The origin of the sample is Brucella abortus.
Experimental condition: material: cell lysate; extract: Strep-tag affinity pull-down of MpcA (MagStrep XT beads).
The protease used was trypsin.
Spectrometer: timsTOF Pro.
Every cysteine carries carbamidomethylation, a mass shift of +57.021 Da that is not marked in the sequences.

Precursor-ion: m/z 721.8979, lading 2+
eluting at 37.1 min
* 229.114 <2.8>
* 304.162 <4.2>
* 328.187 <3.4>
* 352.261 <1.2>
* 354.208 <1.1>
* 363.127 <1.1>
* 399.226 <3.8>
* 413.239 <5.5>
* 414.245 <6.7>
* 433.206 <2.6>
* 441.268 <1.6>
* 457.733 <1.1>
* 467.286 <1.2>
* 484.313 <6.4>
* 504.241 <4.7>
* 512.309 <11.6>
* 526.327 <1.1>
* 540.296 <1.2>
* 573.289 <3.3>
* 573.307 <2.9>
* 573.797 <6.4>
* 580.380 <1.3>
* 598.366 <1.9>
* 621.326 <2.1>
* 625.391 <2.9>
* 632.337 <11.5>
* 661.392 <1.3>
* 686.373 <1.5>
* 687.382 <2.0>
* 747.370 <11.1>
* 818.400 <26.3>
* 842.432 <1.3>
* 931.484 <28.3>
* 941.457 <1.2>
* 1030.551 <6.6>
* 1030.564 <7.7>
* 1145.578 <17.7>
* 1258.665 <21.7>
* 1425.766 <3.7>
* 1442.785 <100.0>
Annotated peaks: p = 1442.79, y8 = 931.48, y7 = 818.40, y11 = 1258.67, y10 = 1145.58, b5 = 512.31, y5 = 632.34, y6 = 747.37, y9 = 1030.55, a5 = 484.31, b4 = 413.24, y4 = 504.24, y2 = 304.16, int(DVLA) = 399.23, int(IDV) = 328.19, y10^2 = 573.29, b6 = 625.39, y3 = 433.21, y11-NH3^2 = 621.33, int(LIDV) = 441.27, y12^2 = 686.37, y8-NH3^2 = 457.73
Sequences that fit: {"ALIDVLADKAEER": "99%"}
PTMs: none; Molecular formula: C62H107N17O22; Precursor mass error: +2.5 ppm; Intensity explained: 86%; Backbone bonds with an ion: 11 of 12; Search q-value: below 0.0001; Species: Brucella abortus; Residues whose order the peaks leave open: E12-R13